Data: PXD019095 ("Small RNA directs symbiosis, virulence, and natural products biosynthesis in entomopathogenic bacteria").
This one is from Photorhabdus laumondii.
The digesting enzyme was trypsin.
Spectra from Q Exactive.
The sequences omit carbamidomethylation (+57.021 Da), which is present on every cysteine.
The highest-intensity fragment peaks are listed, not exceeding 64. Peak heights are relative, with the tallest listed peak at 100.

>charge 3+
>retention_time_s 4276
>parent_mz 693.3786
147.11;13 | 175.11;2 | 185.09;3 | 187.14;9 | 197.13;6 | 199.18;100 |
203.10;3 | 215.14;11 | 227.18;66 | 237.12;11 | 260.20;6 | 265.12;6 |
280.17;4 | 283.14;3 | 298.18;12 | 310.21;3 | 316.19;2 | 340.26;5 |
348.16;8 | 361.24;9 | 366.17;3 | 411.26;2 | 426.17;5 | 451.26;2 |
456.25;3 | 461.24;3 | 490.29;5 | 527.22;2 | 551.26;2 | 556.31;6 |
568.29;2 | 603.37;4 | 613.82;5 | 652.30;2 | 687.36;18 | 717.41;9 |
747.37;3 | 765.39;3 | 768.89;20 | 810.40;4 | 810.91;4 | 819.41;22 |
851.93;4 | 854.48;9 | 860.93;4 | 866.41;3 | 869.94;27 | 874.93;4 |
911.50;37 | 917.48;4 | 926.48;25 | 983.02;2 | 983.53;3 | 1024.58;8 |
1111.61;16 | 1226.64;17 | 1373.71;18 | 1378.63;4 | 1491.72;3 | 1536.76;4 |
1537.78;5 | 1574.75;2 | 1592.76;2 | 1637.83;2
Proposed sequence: LLLTTYFDSIGHNLETIK (confidence 99%)
Mods: none; Chemical formula: C96H152N22O29; Theoretical neutral mass: 2077.1096 Da; Explained intensity: 90%; Bond coverage: 17 of 17; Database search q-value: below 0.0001; Observed mass: 2077.114 Da
Peak annotations: 147.11 y1, 175.11 int(TT-CO), 185.09 int(TT-H2O), 187.14 int(LT-CO), 197.13 int(LT-H2O), 199.18 a2, 203.10 int(TT), 215.14 int(LT), 227.18 b2, 237.12 int(TY-CO), 260.20 y2, 265.12 int(TY), 298.18 int(LTT-H2O), 316.19 int(LTT), 340.26 b3, 348.16 int(TTY-H2O), 361.24 y3, 366.17 int(TTY), 426.17 int(YFD), 456.25 y8²⁺, 490.29 y4, 527.22 int(TYFD), 556.31 y10²⁺, 603.37 y5, 613.82 y11²⁺, 687.36 y12²⁺, 717.41 y6, 768.89 y13²⁺, 819.41 y14²⁺, 854.48 y7, 860.93 y15-H2O²⁺, 869.94 y15²⁺, 911.50 y8, 917.48 y16-H2O²⁺, 926.48 y16²⁺, 983.02 y17²⁺, 983.53 y17²⁺ 13C, 1024.58 y9, 1111.61 y10, 1226.64 y11, 1373.71 y12, 1536.76 y13, 1537.78 y13 13C, 1637.83 y14